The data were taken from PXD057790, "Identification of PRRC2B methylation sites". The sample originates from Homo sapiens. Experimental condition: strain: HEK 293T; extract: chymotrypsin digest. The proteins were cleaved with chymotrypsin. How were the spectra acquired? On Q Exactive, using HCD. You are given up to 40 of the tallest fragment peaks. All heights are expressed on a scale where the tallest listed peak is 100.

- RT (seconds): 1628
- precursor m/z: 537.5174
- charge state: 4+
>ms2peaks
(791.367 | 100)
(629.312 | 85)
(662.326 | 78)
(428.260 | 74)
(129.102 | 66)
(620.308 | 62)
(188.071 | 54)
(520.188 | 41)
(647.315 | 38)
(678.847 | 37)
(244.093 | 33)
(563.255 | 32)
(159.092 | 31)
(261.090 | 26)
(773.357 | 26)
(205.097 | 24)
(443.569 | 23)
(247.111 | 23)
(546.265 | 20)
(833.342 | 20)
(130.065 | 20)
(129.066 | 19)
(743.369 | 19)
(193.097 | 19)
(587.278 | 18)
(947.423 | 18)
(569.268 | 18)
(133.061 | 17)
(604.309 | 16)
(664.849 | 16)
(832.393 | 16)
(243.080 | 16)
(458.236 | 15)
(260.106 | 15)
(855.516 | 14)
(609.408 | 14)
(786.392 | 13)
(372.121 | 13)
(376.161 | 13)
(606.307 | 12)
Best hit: DQKSQKPRDSSVEVRSDW, probability 90%
Formula: C89H143N29O33; Theoretical neutral mass: 2146.0403 Da; Error: +0.1 ppm; Protein: Eukaryotic translation initiation factor 3 subunit D (EIF3D, O15371); Residues: 151-168
Identified fragments: 159.09 (imm. W), 205.10 (y1), 244.09 (b2), 458.24 (int. VRSD), 563.26 (y4), 569.27 (b5-H2O), 587.28 (b5), 620.31 (b11-H2O++), 629.31 (b11++), 662.33 (y5), 678.85 (b12++), 743.37 (b13++), 773.36 (y6-H2O), 791.37 (y6)
Probable second peptide in the scan: GADGQTGLGHY/2 at m/z 538.24, with 129.07 (b2), 376.16 (y3), 546.27 (y5), 647.32 (y6), 832.39 (y8), 947.42 (y9)